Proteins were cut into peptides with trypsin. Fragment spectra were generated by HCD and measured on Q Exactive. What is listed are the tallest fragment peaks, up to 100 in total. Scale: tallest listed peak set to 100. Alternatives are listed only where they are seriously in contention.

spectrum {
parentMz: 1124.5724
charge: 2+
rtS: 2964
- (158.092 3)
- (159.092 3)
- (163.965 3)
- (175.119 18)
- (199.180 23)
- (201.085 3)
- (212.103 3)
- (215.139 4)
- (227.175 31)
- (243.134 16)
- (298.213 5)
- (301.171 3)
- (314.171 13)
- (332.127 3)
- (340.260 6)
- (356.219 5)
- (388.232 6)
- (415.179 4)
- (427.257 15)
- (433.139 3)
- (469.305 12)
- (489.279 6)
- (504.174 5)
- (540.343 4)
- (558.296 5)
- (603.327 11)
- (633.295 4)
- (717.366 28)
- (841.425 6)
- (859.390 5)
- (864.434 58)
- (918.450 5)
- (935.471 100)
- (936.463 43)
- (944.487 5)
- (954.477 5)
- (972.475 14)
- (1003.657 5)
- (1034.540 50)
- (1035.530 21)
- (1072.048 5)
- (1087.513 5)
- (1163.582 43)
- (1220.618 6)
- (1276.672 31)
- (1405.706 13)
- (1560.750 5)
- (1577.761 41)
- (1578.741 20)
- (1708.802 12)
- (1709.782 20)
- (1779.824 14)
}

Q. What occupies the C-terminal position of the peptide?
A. R (arginine).

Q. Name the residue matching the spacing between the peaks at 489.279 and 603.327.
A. The residue matching the gap of 114.048 is asparagine (N), residue mass 114.043.

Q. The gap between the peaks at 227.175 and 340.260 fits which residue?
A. The gap equals 113.085 and corresponds to leucine or isoleucine (L/I), which has a residue mass of 113.084.

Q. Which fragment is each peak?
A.
- 175.119: y1
- 388.232: y3
- 489.279: y4
- 603.327: y5
- 717.366: y6
- 864.434: y7
- 935.471: y8
- 1034.540: y9
- 1163.582: y10
- 1276.672: y11
- 1405.706: y12
- 1577.761: y13
- 1708.802: y14
- 1779.824: y15
- 227.175: b2
- 340.260: b3
- 469.305: b4
- 540.343: b5
- 972.475: b8
- 158.092: y1-NH3
- 918.450: y8-NH3
- 1560.750: y13-NH3
- 199.180: a2
- 215.139: internal LE-CO
- 243.134: internal LE
- 314.171: internal LEA
- 332.127: internal EAM
- 356.219: internal LLE
- 427.257: internal LLEA
- 433.139: internal MD[Carbamidomethyl]E
- 504.174: internal EAMD[Carbamidomethyl]

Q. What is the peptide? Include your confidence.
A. LLLEAMD[Carbamidomethyl]ELEVAFNNTNVR
Est. probability: 85%

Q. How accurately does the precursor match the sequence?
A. From the calculated m/z, 1124.5675, an error of +4.3 ppm follows.

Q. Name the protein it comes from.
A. Acetyl-CoA carboxylase 1 (ACACA, Q13085), residues 1449 to 1467.

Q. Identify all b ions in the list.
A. b2, b3, b4, b5 and b8.

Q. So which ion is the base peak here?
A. m/z: 935.471 | Ion: y8 | Description: the last 8 residues (AFNNTNVR), charge 1+